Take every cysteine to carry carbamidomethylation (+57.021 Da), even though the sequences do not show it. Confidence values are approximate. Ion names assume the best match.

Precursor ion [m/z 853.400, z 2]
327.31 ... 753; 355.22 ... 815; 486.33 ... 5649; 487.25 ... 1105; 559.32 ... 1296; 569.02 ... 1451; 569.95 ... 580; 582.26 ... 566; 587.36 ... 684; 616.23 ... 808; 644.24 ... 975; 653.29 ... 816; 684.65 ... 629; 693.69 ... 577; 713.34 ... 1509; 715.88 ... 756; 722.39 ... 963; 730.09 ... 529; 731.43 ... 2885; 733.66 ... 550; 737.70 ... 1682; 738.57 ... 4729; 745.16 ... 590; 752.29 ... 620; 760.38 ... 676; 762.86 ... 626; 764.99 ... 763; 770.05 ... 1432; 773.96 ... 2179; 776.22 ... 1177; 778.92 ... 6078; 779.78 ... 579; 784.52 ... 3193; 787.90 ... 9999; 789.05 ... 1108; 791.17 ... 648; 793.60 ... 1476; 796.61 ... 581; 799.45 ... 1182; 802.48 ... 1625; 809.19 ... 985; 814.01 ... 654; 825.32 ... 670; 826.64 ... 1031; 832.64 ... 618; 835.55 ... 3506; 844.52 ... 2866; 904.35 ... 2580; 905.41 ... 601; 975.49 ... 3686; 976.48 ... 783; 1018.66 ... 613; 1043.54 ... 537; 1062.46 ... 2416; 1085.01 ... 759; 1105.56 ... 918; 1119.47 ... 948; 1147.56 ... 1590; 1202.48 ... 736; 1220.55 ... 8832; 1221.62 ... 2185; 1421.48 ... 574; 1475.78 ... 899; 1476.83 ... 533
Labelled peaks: y5 at 486.33, y5 M+1 at 487.25, b4 at 559.32, y6 at 587.36, b5 at 616.23, y8-H2O at 713.34, y8 at 731.43, b6 at 776.22, b16-H2O++ at 778.92, b16++ at 787.90, y9 at 802.48, precursor-H2O++ at 844.52, b8 at 904.35, b8 M+1 at 905.41, b9 at 975.49, b9 M+1 at 976.48, b10 at 1062.46, b11 at 1119.47, y13 at 1147.56, b12-H2O at 1202.48, b12 at 1220.55, b12 M+1 at 1221.62
Possible sequences:
#1 CRELGCGAASGTPSGIL	0.90
PTMs: only the fixed ones; Chemical formula: C68H116N22O25S2; Monoisotopic mass: 1704.7923 Da; Backbone bonds with an ion: 9 of 16; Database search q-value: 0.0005; From protein: CD5 antigen-like (CD5L, O43866); Position in protein: 62-78; Organism: Homo sapiens; Precursor neutral mass: 1704.785 Da

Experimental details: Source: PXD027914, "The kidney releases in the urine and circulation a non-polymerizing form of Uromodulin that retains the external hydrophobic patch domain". Material from Homo sapiens was analysed. Recorded for this sample: method: Orbitrap Fusion Lumos, chymotrypsin digest, CID. Digestion protease: chymotrypsin. Fragmentation: CID. The fragment scans are low resolution (about ±0.5 m/z).